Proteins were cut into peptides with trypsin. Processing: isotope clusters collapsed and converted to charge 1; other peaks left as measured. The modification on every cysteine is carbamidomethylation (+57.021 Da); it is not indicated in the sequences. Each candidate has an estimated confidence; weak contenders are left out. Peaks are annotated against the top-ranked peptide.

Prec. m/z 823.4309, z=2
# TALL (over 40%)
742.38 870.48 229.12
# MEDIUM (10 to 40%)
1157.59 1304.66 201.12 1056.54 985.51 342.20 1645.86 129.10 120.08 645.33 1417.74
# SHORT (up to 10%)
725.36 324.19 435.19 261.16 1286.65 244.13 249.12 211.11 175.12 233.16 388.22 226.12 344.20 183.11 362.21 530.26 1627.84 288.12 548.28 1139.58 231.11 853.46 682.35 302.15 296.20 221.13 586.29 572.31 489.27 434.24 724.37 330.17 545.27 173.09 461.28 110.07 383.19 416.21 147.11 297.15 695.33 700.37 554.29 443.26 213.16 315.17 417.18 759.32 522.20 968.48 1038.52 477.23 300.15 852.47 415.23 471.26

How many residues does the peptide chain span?
It has 15 residues.

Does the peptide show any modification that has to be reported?
Modifications to report: none.

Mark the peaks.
{"y(1) +R": 175.12, "y(4) +SAT": 434.24, "y(5) +N": 548.28, "y(6) +P": 645.33, "y(7) +P": 742.38, "y(8) +K": 870.48, "y(9) +D": 985.51, "y(10) +A": 1056.54, "y(11) +T": 1157.59, "y(12) +F": 1304.66, "y(13) +I": 1417.74, "b(2) +EV": 229.12, "b(3) +I": 342.20, "b(4) +F": 489.27, "y(7)-H2O": 724.37, "y(7)-NH3": 725.36, "y(8)-H2O": 852.47, "y(8)-NH3": 853.46, "y(9)-NH3": 968.48, "y(10)-H2O": 1038.52, "y(11)-H2O": 1139.58, "y(12)-H2O": 1286.65, "y(13)-H2O++": 700.37, "b(2)-H2O": 211.11, "b(3)-H2O": 324.19, "b(4)-H2O": 471.26, "b(5)-H2O": 572.31, "a(2)": 201.12, "a(4)": 461.28, "p": 1645.86, "int(TA)": 173.09, "int(VI)": 213.16, "int(FT-CO)": 221.13, "int(FT-H2O)": 231.11, "int(IF-CO)": 233.16, "int(DK)": 244.13, "int(FT)": 249.12, "int(IF)": 261.16, "int(TAD)": 288.12, "int(ADK)": 315.17, "int(IFT-H2O)": 344.20, "int(IFT)": 362.21, "int(TADK)": 416.21, "int(FTAD)": 435.19, "immonium F": 120.08}

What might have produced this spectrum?
- EVIFTADKPPNSATR, 0.99